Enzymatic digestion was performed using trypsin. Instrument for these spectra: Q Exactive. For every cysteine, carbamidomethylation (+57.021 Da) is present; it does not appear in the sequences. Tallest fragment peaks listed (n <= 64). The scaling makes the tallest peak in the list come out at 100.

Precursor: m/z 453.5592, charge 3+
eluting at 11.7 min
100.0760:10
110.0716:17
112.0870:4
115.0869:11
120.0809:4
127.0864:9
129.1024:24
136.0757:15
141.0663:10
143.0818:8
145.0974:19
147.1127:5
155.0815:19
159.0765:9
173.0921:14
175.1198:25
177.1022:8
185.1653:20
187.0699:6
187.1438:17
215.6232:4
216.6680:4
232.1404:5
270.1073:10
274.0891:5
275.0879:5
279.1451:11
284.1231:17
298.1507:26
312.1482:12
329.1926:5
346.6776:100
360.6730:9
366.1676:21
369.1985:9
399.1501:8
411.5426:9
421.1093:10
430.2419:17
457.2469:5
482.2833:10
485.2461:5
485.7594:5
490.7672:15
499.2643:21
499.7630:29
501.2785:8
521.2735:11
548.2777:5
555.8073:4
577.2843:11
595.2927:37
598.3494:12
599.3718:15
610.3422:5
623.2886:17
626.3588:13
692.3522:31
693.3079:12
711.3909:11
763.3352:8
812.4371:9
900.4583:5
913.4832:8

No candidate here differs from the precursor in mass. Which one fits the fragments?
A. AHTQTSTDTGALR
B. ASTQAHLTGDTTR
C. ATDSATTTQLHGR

Option: C; peptide: ATDSATTTQLHGR.

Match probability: 99%
Fragment ions: 175.1198 (y1), 155.0815 (b2-H2O), 145.0974 (a2), 110.0716 (imm. H), 173.0921 (b2), 711.3909 (y6), 482.2833 (y4), 270.1073 (b3-H2O), 369.1985 (y3), 812.4371 (y7), 913.4832 (y8), 610.3422 (y5), 457.2469 (y8 2+), 232.1404 (y2), 112.0870 (imm. R-NH3)